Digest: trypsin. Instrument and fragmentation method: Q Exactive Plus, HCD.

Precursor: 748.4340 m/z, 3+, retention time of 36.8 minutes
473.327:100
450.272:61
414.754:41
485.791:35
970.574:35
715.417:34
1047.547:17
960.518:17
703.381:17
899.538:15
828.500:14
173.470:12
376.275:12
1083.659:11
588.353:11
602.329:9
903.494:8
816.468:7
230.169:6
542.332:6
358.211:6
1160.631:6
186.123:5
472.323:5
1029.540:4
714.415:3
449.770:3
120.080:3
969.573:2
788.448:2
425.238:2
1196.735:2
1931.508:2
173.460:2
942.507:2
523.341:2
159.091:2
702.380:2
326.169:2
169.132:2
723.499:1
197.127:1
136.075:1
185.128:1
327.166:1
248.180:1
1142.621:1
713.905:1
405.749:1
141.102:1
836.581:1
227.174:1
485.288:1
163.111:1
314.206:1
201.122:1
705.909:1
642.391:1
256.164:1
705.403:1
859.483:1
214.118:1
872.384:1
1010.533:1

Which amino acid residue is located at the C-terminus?
Lysine, symbol K.

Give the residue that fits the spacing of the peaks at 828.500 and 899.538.
The step is 71.038; alanine (A) has residue mass 71.037 and matches it.

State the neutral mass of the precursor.
Mass (neutral) 2242.280 Da, computed as (m/z − 1.00728) × 3.

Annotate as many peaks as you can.
y(1) (376.275) | y(2) (473.327) | y(3) (588.353) | y(4) (703.381) | y(5) (816.468) | y(6) (903.494) | y(7) (960.518) | y(8) (1047.547) | y(9) (1160.631) | b(4) (602.329) | b(5) (715.417) | b(6) (828.500) | b(7) (899.538) | b(8) (970.574) | b(9) (1083.659) | b(10) (1196.735) | y(7)-H2O (942.507) | y(8)-H2O (1029.540) | y(9)-H2O (1142.621) | int(LA) (185.128) | int(LS) (201.122) | int(IL) (227.174) | int(LAA) (256.164) | int(LLS) (314.206) | intact tag (230.169)

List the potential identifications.
(tmt)-ATAEILAALLSGSIDDPK(tmt) [99%]

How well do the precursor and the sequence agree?
Computed m/z 748.4348, giving -1.1 ppm error.

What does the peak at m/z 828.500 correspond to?
Peak at m/z 828.500, assigned b(6): the first 6 residues (ATAEIL), charge 1+.

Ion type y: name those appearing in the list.
y1, y2, y3, y4, y5, y6, y7, y8 and y9.